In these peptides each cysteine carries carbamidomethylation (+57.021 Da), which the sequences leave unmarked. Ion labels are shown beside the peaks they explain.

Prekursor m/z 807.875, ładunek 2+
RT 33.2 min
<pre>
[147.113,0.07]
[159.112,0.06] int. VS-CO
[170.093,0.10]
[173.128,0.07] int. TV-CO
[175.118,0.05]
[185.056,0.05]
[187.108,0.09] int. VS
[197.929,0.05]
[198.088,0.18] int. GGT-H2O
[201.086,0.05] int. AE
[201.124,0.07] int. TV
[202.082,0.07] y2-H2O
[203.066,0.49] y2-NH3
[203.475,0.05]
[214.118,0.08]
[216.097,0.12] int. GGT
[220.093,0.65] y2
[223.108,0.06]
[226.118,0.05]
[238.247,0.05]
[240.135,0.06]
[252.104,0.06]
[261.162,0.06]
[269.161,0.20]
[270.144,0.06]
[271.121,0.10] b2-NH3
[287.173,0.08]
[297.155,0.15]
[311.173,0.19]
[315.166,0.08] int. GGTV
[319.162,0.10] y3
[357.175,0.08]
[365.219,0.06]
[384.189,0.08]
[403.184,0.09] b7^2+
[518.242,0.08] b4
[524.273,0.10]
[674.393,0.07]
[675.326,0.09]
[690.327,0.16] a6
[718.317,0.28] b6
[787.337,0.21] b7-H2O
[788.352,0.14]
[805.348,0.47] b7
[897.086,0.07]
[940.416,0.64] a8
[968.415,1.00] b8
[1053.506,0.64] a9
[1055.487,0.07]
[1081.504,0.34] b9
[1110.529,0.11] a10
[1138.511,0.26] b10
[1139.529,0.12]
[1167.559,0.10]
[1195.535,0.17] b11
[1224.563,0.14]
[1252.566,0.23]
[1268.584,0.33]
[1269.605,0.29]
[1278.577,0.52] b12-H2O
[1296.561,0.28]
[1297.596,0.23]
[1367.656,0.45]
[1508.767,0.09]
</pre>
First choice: MRETAESYLGGTVSN (prob. 0.99)
PTMs: none
Chemical formula: C66H107N19O26S
Intensity explained: 61%
Species: Madurella mycetomatis
Residues whose order the peaks leave open: M1-T4, A5-E6, S14-N15

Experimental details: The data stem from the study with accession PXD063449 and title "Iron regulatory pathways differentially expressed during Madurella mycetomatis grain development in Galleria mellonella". Material from Madurella mycetomatis was analysed. Recorded for this sample: strain: MM55; material: mycelia; treatment: iron limitation; time: 7 days; medium: iron-deplete yeast nitrogen base with glucose and glutamine, pH 6.5; extract: SDS lysate, FASP tryptic digest. The protease here was trypsin. The spectra come from Q Exactive, and fragmentation was by HCD.